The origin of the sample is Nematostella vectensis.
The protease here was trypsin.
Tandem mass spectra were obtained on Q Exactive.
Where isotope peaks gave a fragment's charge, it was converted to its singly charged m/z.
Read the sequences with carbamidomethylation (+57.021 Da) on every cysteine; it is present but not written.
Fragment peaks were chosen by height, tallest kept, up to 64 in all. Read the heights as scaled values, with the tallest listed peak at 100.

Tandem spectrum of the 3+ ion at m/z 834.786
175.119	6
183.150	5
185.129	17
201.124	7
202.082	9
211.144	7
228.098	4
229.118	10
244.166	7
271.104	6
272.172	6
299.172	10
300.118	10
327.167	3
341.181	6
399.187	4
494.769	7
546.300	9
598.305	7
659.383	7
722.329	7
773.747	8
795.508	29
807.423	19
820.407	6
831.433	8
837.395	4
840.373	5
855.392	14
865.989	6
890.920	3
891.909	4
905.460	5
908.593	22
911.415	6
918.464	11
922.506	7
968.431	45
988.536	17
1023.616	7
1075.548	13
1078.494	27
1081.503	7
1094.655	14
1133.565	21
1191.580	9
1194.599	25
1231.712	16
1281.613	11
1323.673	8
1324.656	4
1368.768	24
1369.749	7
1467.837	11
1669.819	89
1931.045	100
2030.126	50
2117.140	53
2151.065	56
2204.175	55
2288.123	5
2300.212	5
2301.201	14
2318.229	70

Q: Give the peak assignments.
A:
y17 1931.045
y21 2318.229
y20 2204.175
y19 2117.140
y18 2030.126
y7 795.508
y12 1368.768
y8 908.593
b2 185.129
y11 1231.712
y10 1094.655
y21-NH3 2301.201
y13 1467.837
int(DL) 229.118
b3 299.172
int(NS) 202.082
y9 1023.616
int(TV) 201.124
int(LP) 211.144
y16++ 922.506
y1 175.119
y2 272.172
int(LP-CO) 183.150
y21-H2O 2300.212

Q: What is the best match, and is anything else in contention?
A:
1. ALNSSVSNYVVHHADLPTVIIPR [0.99]

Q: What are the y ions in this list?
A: y1, y2, y7, y8, y9, y10, y11, y12, y13, y16, y17, y18, y19, y20 and y21.

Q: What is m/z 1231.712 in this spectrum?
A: m/z 1231.712 is due to y11, that is, the last 11 residues (HADLPTVIIPR), charge 1+.